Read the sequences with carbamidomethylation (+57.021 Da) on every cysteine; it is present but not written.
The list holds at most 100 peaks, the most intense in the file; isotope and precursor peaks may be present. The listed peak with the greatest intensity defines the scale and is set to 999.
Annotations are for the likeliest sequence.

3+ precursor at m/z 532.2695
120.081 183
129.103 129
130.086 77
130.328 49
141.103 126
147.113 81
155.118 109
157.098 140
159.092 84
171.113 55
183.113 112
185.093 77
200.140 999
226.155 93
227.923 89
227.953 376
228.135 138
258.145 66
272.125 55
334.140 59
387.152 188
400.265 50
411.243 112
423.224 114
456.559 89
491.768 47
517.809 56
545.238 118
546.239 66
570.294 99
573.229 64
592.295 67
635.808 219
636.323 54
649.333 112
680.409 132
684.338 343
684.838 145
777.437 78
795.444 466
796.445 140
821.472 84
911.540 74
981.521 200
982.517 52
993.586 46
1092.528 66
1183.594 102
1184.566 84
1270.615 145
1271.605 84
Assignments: 200.140 -> a2, 795.444 -> y6, 684.338 -> y11^2, 635.808 -> y10^2, 981.521 -> y7, 387.152 -> internal PSSD, 120.081 -> F immonium, 1270.615 -> y10, 684.838 -> y11^2 isotope, 157.098 -> internal PS-CO, 796.445 -> y6 isotope, 228.135 -> b2, 129.103 -> y1-H2O, 423.224 -> y3, 649.333 -> internal PKFFE, 570.294 -> y4, 226.155 -> internal PK, 456.559 -> y11^3, 159.092 -> W immonium, 147.113 -> y1, 777.437 -> y6-H2O, 130.086 -> y1-NH3, 185.093 -> internal PS, 592.295 -> y9^2, 258.145 -> y2-H2O, 573.229 -> internal PSSDW, 272.125 -> internal PSS, 982.517 -> y7 isotope
Possible sequences:
1) NIPSSDWPKFFEK, secure, 99%
PTMs: none
Calculated mass: 1593.7827 Da
Share of listed intensity explained: 68%
Bonds covered: 8 of 12
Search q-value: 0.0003
Residues the ladder does not order: N1-I2, S5-D6, P8-K9, F11-E12

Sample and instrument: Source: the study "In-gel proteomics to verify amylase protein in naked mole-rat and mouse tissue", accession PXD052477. Organisms in this study: Mus musculus and Heterocephalus glaber. Sample details: extract: in-gel tryptic digest. Peptides were generated by digestion with trypsin. Precursors were fragmented using HCD; instrument: Orbitrap Exploris 480.